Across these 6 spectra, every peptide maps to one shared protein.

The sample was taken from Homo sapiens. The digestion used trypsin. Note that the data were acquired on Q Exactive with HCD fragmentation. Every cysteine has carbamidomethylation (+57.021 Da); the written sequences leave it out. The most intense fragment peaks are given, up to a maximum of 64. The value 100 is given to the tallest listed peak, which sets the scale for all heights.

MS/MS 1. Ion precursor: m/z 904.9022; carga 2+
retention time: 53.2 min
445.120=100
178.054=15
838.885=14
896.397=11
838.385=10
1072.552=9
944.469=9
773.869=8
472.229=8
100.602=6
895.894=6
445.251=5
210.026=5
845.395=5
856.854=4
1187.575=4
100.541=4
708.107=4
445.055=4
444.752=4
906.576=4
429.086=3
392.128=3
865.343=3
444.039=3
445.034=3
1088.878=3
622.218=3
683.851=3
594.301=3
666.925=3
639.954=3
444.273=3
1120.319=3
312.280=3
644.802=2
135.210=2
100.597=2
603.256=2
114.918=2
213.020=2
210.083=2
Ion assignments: 392.128 is y3; 472.229 is b3; 594.301 is b9^2; 622.218 is y5; 773.869 is b12^2; 838.385 is b13^2; 838.885 is b13^2 iso1; 845.395 is b6; 865.343 is y7; 895.894 is prec-H2O^2; 896.397 is prec-NH3^2; 944.469 is b7; 1072.552 is b8; 1187.575 is b9
Suggested sequence: WERPFEVKDTEEED (99%)

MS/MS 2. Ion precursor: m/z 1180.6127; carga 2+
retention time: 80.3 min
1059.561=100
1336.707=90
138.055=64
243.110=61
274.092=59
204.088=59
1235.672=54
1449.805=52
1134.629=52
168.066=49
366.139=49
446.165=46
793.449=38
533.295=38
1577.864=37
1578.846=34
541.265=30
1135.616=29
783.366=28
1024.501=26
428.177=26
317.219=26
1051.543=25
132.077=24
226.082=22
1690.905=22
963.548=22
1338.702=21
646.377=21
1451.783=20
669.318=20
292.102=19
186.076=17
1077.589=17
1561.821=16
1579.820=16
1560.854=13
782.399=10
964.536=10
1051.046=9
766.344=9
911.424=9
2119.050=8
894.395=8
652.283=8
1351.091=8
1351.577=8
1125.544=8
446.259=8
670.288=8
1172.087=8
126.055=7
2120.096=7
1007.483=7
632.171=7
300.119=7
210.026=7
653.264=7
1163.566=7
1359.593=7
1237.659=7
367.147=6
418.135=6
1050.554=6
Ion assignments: 226.082 is b2-NH3; 243.110 is b2; 300.119 is int(PDS); 317.219 is y3; 428.177 is int(QPDS); 446.259 is y4; 533.295 is y5; 541.265 is int(PDSQL); 646.377 is y6; 653.264 is b6-NH3; 669.318 is int(PDSQLQ); 670.288 is b6; 766.344 is b7-NH3; 783.366 is b7; 793.449 is y7; 894.395 is b8-NH3; 911.424 is b8; 963.548 is y9; 1007.483 is b9-NH3; 1024.501 is b9; 1050.554 is y20-H2O^2; 1051.046 is y20-NH3^2; 1059.561 is y20^2; 1077.589 is y10; 1125.544 is b10; 1134.629 is y11; 1172.087 is prec-NH3^2; 1235.672 is y12; 1336.707 is y13; 1449.805 is y14; 1560.854 is y15-NH3; 1577.864 is y15; 1690.905 is y16
Suggested sequence: NQPDSQLQLTTGNGLFLSEGLK (99%)

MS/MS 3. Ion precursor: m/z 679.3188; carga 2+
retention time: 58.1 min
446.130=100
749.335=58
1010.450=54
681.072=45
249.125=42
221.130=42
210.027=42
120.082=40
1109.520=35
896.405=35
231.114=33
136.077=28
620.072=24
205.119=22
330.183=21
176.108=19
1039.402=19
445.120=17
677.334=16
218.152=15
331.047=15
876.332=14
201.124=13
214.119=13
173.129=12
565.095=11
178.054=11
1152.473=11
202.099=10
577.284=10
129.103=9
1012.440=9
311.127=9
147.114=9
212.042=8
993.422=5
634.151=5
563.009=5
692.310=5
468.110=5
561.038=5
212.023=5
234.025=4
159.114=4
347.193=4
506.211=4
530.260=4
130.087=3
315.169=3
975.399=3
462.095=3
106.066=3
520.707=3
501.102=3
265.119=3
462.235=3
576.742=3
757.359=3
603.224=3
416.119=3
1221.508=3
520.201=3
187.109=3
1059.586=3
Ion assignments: 120.082 is F immonium; 129.103 is y1-H2O; 130.087 is y1-NH3; 147.114 is y1; 201.124 is y2-NH3; 214.119 is int(VN); 218.152 is y2; 221.130 is a2; 231.114 is b2-H2O; 249.125 is b2; 315.169 is int(TVN); 330.183 is b3-H2O; 347.193 is y3; 462.235 is b4; 577.284 is y5; 692.310 is y6; 749.335 is y7; 896.405 is y8; 1010.450 is y9; 1109.520 is y10
Suggested sequence: FTVNFGDTEEAK (99%)

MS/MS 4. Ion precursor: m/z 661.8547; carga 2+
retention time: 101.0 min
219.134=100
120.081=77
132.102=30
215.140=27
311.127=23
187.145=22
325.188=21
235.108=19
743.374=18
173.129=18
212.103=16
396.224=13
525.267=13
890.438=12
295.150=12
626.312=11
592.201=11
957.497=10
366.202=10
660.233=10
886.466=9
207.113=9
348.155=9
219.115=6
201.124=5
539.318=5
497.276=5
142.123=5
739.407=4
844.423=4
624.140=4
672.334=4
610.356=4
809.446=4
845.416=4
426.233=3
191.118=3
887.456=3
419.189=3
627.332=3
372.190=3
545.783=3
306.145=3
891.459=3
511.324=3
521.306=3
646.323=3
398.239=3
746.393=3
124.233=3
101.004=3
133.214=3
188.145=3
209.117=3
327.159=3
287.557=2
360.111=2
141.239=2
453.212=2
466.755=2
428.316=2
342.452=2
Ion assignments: 120.081 is F immonium; 132.102 is y1; 187.145 is a2; 188.145 is a2 iso1; 191.118 is int(FA-CO); 201.124 is y2-H2O; 207.113 is int(FS-CO); 212.103 is int(PN); 215.140 is b2; 219.115 is int(FA); 219.134 is y2; 235.108 is int(FS); 306.145 is int(AFS); 325.188 is int(PNL); 348.155 is int(AEF); 366.202 is y3; 396.224 is int(PNLA); 398.239 is a4; 426.233 is b4; 453.212 is int(FAFS); 511.324 is a5; 521.306 is b5-H2O; 525.267 is int(PNLAE); 539.318 is b5; 610.356 is b6; 672.334 is int(PNLAEF); 739.407 is b7; 886.466 is b8; 957.497 is b9
Suggested sequence: ITPNLAEFAFSL (99%)

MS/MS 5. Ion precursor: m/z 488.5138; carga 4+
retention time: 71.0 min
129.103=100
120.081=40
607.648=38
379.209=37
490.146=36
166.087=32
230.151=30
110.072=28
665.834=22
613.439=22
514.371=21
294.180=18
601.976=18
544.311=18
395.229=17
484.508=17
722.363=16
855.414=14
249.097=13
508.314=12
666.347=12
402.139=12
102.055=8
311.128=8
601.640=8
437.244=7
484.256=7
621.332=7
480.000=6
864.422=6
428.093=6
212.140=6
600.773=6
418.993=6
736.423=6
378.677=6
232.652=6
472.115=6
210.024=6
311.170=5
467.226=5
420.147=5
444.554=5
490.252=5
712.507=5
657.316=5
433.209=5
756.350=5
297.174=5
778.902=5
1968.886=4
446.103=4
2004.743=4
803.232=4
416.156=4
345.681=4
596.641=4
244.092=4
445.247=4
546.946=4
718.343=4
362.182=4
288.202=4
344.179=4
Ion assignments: 102.055 is E immonium; 110.072 is H immonium; 120.081 is F immonium; 166.087 is y1; 294.180 is y2; 311.170 is b5^2; 344.179 is int(ELT); 362.182 is b3-NH3; 379.209 is b3; 395.229 is y3; 437.244 is y7^2; 467.226 is int(LTHD); 484.256 is prec-NH3^4; 508.314 is y4; 544.311 is y9^2; 621.332 is b5; 657.316 is b11-NH3^2; 718.343 is b6-NH3; 722.363 is b12^2; 736.423 is y6; 778.902 is b13^2; 864.422 is b7
Suggested sequence: LQHLENELTHDIITKF (99%)

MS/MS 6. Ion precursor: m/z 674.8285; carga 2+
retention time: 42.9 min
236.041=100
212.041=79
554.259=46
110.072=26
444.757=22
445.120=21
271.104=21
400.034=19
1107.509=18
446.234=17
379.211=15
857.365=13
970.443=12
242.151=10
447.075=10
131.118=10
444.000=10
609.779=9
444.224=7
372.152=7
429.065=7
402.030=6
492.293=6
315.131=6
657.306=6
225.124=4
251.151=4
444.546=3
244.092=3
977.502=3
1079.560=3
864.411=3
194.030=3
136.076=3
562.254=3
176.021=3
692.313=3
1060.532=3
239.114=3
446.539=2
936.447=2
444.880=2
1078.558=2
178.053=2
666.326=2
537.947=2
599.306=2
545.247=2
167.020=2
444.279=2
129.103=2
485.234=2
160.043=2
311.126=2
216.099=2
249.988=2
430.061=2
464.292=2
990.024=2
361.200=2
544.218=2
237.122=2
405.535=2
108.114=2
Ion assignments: 110.072 is H immonium; 225.124 is b2-NH3; 242.151 is b2; 271.104 is y2; 361.200 is b3-H2O; 372.152 is y3; 379.211 is b3; 485.234 is y4; 492.293 is b4; 545.247 is y9-H2O^2; 554.259 is y9^2; 599.306 is b10-H2O^2; 609.779 is y10-NH3^2; 857.365 is y7; 970.443 is y8; 977.502 is b8; 1060.532 is b9-H2O; 1078.558 is b9; 1107.509 is y9
Suggested sequence: LQHLENELTHD (99%)

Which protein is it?
Alpha-1-antitrypsin (SERPINA1, P01009).

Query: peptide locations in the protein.
ITPNLAEFAFSL (50-61), NQPDSQLQLTTGNGLFLSEGLK (128-149), FTVNFGDTEEAK (167-178), WERPFEVKDTEEED (218-231), LQHLENELTHD (284-294), LQHLENELTHDIITKF (284-299).

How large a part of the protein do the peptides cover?
The coverage comes to 76 of 418 residues, or 18%.